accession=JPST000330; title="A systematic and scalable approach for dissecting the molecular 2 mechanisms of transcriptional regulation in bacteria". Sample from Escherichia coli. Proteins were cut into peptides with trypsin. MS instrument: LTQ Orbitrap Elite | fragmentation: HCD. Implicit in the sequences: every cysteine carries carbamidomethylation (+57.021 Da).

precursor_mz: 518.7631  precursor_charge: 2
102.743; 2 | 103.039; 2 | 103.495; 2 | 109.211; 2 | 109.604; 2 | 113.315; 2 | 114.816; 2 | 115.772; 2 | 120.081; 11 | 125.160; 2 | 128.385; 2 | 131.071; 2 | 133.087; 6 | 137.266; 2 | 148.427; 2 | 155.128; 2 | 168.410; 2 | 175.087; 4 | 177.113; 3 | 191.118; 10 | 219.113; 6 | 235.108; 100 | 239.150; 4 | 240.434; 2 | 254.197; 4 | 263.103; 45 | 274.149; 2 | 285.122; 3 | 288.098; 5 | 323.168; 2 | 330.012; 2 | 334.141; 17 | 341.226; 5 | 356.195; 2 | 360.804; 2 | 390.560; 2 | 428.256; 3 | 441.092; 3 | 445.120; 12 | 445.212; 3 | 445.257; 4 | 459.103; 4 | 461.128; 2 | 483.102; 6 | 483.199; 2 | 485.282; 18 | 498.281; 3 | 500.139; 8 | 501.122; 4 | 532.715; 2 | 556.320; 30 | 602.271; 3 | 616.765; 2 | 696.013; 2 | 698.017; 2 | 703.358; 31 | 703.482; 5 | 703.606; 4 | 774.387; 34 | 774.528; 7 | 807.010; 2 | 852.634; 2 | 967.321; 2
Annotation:
155.128: y_1 +K(+8)
254.197: y_2 +V
341.226: y_3 +S
428.256: y_4 +S
485.282: y_5 +G
556.320: y_6 +A
263.103: b_2 +DF
334.141: b_3 +A
235.108: a_2
191.118: int. FA-CO
219.113: int. FA
120.081: imm(F)
ID: DFAFAGSSVK(+8), 99%
Formula: C41[13C]6H69N9[15N]2O15
Monoisotopic mass: 1035.5117 Da
Mass error: -0.0 ppm
Explained intensity: 55%
Bonds covered: 8 of 9
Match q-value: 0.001
Source protein: Lysine/arginine/ornithine-binding periplasmic protein (argT, P09551)
Residues: 199-208
Taxon: Escherichia coli
Precursor neutral mass: 1035.512 Da